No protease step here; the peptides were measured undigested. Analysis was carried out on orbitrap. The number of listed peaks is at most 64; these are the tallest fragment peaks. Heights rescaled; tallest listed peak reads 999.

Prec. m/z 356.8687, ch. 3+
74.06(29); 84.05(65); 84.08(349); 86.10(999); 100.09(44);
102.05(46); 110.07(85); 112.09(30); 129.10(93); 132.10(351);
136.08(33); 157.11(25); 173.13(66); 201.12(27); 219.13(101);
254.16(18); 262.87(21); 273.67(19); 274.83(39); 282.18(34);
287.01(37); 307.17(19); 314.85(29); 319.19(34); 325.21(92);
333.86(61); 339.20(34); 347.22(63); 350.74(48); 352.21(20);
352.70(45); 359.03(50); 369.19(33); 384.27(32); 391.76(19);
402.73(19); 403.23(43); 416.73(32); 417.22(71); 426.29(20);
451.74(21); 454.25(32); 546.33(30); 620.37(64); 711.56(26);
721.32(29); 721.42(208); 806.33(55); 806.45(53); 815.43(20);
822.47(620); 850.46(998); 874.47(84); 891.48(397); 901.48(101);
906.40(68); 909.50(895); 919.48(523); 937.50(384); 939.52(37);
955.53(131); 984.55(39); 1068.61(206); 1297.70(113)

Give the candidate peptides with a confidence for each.
RIRHTGESL (0.99)

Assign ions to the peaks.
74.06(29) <immonium T>; 84.05(65) <immonium E-H2O>; 84.08(349) <?>; 86.10(999) <immonium L/I>; 100.09(44) <?>;
102.05(46) <immonium E>; 110.07(85) <immonium H>; 112.09(30) <immonium R-NH3>; 129.10(93) <?>; 132.10(351) <y1>;
136.08(33) <?>; 157.11(25) <?>; 173.13(66) <?>; 201.12(27) <y2-H2O>; 219.13(101) <y2>;
254.16(18) <?>; 262.87(21) <?>; 273.67(19) <b4-NH3^2>; 274.83(39) <?>; 282.18(34) <b4^2>;
287.01(37) <?>; 307.17(19) <?>; 314.85(29) <?>; 319.19(34) <?>; 325.21(92) <?>;
333.86(61) <?>; 339.20(34) <?>; 347.22(63) <?>; 350.74(48) <?>; 352.21(20) <b6-H2O^2>;
352.70(45) <b6-NH3^2>; 359.03(50) <?>; 369.19(33) <?>; 384.27(32) <?>; 391.76(19) <?>;
402.73(19) <?>; 403.23(43) <?>; 416.73(32) <b7-H2O^2>; 417.22(71) <b7-NH3^2>; 426.29(20) <b3>;
451.74(21) <?>; 454.25(32) <?>; 546.33(30) <b4-NH3>; 620.37(64) <?>; 711.56(26) <?>;
721.32(29) <?>; 721.42(208) <b6>; 806.33(55) <?>; 806.45(53) <?>; 815.43(20) <?>;
822.47(620) <a7>; 850.46(998) <b7>; 874.47(84) <?>; 891.48(397) <?>; 901.48(101) <?>;
906.40(68) <?>; 909.50(895) <a8>; 919.48(523) <b8-H2O>; 937.50(384) <b8>; 939.52(37) <?>;
955.53(131) <?>; 984.55(39) <?>; 1068.61(206) <?>; 1297.70(113) <?>

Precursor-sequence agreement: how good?
The m/z calculates to 356.8685, so the error is +0.6 ppm.